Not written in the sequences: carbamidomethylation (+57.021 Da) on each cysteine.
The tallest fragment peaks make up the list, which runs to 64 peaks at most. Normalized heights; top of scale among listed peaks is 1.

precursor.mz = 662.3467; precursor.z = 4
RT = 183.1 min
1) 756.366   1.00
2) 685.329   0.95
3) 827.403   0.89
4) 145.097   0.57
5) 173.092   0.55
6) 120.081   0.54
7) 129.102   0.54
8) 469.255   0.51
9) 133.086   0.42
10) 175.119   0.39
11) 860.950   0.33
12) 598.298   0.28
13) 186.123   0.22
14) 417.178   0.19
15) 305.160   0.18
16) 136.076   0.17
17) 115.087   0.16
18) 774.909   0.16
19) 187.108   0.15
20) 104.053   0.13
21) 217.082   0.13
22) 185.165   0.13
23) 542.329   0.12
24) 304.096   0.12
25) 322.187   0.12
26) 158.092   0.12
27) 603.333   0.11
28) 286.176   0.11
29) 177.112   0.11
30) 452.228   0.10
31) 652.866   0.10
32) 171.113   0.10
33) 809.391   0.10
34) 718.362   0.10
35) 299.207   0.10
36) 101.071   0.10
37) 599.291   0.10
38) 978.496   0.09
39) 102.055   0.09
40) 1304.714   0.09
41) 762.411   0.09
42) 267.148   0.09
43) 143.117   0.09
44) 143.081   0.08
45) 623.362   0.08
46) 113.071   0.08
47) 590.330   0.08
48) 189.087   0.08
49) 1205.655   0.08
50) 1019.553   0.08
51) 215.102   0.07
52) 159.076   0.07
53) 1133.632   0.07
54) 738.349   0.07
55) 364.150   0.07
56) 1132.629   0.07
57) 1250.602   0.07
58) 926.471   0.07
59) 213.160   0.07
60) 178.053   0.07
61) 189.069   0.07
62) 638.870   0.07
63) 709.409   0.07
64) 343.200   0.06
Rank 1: TAIGKAGYTDKVVIGMDVAASEFFR
Est. probability: 99%
Modifications: none
Molecular formula: C119H188N30O36S
Calculated mass: 2645.3523 Da
Intensity explained: 82%
Backbone bonds with an ion: 17 of 24
Source protein: Alpha-enolase (ENO1, P06733)
Protein positions: 229-253
Annotation:
1) 756.366   1.00 <y(6)>
2) 685.329   0.95 <y(5)>
3) 827.403   0.89 <y(7)>
4) 145.097   0.57 <a(2)>
5) 173.092   0.55 <b(2)>
6) 120.081   0.54 <imm F>
7) 129.102   0.54 <?>
8) 469.255   0.51 <y(3)>
9) 133.086   0.42 <?>
10) 175.119   0.39 <y(1)>
11) 860.950   0.33 <b(17)^2>
12) 598.298   0.28 <y(4)>
13) 186.123   0.22 <int. GK>
14) 417.178   0.19 <int. IGMD>
15) 305.160   0.18 <y(2)-NH3>
16) 136.076   0.17 <imm Y>
17) 115.087   0.16 <int. AA-CO>
18) 774.909   0.16 <?>
19) 187.108   0.15 <int. DV-CO>
20) 104.053   0.13 <imm M>
21) 217.082   0.13 <int. TD>
22) 185.165   0.13 <int. VI-CO>
23) 542.329   0.12 <b(6)>
24) 304.096   0.12 <int. GMD>
25) 322.187   0.12 <y(2)>
26) 158.092   0.12 <y(1)-NH3>
27) 603.333   0.11 <b(12)^2>
28) 286.176   0.11 <b(3)>
29) 177.112   0.11 <?>
30) 452.228   0.10 <y(3)-NH3>
31) 652.866   0.10 <b(13)^2>
32) 171.113   0.10 <int. IG>
33) 809.391   0.10 <y(7)-H2O>
34) 718.362   0.10 <?>
35) 299.207   0.10 <int. IGK>
36) 101.071   0.10 <?>
37) 599.291   0.10 <?>
38) 978.496   0.09 <b(10)>
39) 102.055   0.09 <imm E>
40) 1304.714   0.09 <b(13)>
41) 762.411   0.09 <b(8)>
42) 267.148   0.09 <?>
43) 143.117   0.09 <int. IG-CO>
44) 143.081   0.08 <int. AA>
45) 623.362   0.08 <?>
46) 113.071   0.08 <?>
47) 590.330   0.08 <?>
48) 189.087   0.08 <int. TD-CO>
49) 1205.655   0.08 <b(12)>
50) 1019.553   0.08 <?>
51) 215.102   0.07 <int. DV>
52) 159.076   0.07 <int. AS>
53) 1133.632   0.07 <?>
54) 738.349   0.07 <y(6)-H2O>
55) 364.150   0.07 <int. SEF>
56) 1132.629   0.07 <?>
57) 1250.602   0.07 <?>
58) 926.471   0.07 <y(8)>
59) 213.160   0.07 <int. VI>
60) 178.053   0.07 <?>
61) 189.069   0.07 <int. GM>
62) 638.870   0.07 <?>
63) 709.409   0.07 <b(14)^2>
64) 343.200   0.06 <b(4)>

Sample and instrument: The sample was taken from Homo sapiens. Sample details: material: peripheral blood mononuclear cells; treatment: untreated control; extract: cytoplasmic proteins; method: LC-MS/MS, Q Exactive. The protease used was trypsin. Fragmentation technique: HCD.